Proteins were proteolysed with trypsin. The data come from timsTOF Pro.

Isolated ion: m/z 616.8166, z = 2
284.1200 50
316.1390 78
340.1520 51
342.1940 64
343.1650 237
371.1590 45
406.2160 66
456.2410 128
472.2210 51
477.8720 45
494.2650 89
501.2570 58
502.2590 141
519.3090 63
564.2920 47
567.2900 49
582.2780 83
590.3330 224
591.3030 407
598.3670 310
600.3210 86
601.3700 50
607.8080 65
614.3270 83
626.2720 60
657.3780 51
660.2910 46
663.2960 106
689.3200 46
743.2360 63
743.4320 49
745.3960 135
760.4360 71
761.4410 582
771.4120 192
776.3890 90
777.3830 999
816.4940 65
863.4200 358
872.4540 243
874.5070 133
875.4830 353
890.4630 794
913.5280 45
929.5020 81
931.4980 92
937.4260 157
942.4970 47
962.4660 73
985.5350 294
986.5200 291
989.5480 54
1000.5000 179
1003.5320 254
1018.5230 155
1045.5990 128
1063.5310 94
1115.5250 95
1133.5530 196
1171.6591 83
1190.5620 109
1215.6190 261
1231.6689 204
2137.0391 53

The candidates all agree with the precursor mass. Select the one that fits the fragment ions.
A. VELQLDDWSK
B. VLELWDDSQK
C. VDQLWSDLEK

Candidate C. Matching the b and y ions to the spectrum gives 1 for A, 1 for B and 7 for C.

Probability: 0.99
Fragment assignments: 343.17 [b3] | 456.24 [b4] | 501.26 [y8-NH3++] | 591.30 [y5] | 607.81 [precursor-H2O++] | 777.38 [y6] | 872.45 [y7-H2O] | 890.46 [y7] | 1000.50 [y8-H2O] | 1018.52 [y8] | 1115.53 [y9-H2O] | 1133.55 [y9]